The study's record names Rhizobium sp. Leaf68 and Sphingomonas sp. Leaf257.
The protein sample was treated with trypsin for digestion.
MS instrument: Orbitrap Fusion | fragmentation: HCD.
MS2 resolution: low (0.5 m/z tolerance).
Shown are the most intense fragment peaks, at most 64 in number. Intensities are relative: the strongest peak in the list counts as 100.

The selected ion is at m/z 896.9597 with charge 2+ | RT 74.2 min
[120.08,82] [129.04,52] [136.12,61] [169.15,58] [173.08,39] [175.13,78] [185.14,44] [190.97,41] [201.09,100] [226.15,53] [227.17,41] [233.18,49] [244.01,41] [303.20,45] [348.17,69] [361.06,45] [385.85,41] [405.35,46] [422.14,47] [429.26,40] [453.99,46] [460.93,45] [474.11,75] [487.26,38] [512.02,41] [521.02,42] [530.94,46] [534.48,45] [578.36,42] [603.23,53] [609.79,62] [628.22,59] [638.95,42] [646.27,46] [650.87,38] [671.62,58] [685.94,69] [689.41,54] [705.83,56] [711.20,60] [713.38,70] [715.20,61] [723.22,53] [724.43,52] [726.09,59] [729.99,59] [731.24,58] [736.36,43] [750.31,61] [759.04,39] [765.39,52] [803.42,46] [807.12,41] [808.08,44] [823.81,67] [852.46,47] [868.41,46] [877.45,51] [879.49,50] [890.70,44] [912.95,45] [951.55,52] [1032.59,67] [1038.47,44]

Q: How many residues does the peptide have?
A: Number of residues: 18.

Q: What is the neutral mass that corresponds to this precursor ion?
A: Take the m/z, subtract 1.00728, multiply what remains by 2, and you get 1791.905 Da.

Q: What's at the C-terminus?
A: It is arginine (R).

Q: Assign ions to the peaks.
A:
mz,ion
201.09,b2
120.08,imm. F
175.13,y1
474.11,y4
348.17,b3
1032.59,y10
603.23,y5
361.06,y3
173.08,a2

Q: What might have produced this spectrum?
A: {"TVFIDGGAGTTGLEIADR": 0.98}